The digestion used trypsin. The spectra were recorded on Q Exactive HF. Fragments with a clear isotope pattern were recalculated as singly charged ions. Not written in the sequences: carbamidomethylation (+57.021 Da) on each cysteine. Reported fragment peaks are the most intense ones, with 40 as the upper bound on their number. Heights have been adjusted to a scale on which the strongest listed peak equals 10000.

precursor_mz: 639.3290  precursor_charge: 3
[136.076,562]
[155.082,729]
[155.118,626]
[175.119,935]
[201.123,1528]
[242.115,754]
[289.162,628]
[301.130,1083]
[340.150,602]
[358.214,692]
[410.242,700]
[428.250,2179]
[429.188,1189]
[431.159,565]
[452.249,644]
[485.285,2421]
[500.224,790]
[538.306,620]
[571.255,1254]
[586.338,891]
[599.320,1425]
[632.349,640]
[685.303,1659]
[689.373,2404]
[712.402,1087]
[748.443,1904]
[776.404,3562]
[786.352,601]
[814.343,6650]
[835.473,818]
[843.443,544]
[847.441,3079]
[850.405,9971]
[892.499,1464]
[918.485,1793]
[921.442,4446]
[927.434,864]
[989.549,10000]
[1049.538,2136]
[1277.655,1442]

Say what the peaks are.
y4	538.31
y6 +PI	748.44
y7 +S	835.47
y8 +G	892.50
y9 +P	989.55
b2 +YH	301.13
b3 +Q	429.19
b4 +A	500.22
b5 +A	571.26
b6 +N	685.30
b7 +E	814.34
b8 +I	927.43
a7	786.35
int. PGS	242.12
int. PIF	358.21
int. PGSPI	452.25
int. PGSPIF	599.32
immonium Y	136.08

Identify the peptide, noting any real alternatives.
1) YHQAANEIPGSPIFIMK [secure]

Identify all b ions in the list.
b2, b3, b4, b5, b6, b7 and b8.